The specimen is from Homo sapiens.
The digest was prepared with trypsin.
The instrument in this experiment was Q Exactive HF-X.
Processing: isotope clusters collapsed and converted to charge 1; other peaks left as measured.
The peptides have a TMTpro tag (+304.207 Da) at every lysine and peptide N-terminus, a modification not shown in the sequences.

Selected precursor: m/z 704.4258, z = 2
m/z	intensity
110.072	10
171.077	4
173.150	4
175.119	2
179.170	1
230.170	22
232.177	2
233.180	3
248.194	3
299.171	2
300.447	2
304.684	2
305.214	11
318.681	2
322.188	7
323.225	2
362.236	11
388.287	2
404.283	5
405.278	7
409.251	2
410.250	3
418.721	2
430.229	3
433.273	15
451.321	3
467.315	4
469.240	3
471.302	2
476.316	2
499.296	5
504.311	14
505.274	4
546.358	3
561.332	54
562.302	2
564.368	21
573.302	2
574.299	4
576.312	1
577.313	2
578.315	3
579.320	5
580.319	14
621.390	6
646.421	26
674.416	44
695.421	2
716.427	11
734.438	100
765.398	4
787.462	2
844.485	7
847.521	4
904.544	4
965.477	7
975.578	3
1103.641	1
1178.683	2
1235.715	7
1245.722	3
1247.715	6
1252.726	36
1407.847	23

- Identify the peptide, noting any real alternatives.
  GAAGLP[Oxidation]GP[Oxidation]K (fairly high, 90%)

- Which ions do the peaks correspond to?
  171.077 -> int(P[Oxidation]G), 305.214 -> whole tag, 362.236 -> b1, 405.278 -> a2, 433.273 -> b2, 451.321 -> y1, 476.316 -> a3, 504.311 -> b3, 546.358 -> y2-H2O, 561.332 -> b4, 564.368 -> y2, 621.390 -> y3, 646.421 -> a5, 674.416 -> b5, 695.421 -> precursor-H2O 2+, 716.427 -> y4-H2O, 734.438 -> y4, 787.462 -> b6, 844.485 -> b7, 847.521 -> y5, 904.544 -> y6, 975.578 -> y7, 1407.847 -> precursor

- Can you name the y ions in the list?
  y1, y2, y3, y4, y5, y6 and y7.

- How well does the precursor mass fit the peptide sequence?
  From the calculated m/z, 704.4262, an error of -0.6 ppm follows.